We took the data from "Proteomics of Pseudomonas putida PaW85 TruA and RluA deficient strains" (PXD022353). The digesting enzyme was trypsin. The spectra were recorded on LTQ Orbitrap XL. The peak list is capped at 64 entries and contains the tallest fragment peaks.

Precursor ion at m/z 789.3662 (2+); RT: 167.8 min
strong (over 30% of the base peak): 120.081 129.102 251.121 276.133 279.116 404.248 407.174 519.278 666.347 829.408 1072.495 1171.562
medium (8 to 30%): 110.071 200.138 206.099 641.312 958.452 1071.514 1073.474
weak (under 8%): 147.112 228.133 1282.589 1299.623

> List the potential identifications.
MFQVNEYFN(+0.98)GTVK
Chance of being right: 99%

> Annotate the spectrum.
a2: 251.121
b3: 407.174
y9: 1072.495
y10: 1171.562
y5: 519.278
y1-H2O: 129.102
y4: 404.248
y6: 666.347
imm(F): 120.081
int. FQ: 276.133
b2: 279.116
y7: 829.408
y8: 958.452
y11-H2O²⁺: 641.312
int. QV-CO: 200.138
y11: 1299.623
y11-NH3: 1282.589
int. QV: 228.133
y1: 147.112

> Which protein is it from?
Pyrimidine/purine nucleoside phosphorylase (ppnP, Q88F51), residues 1 to 13.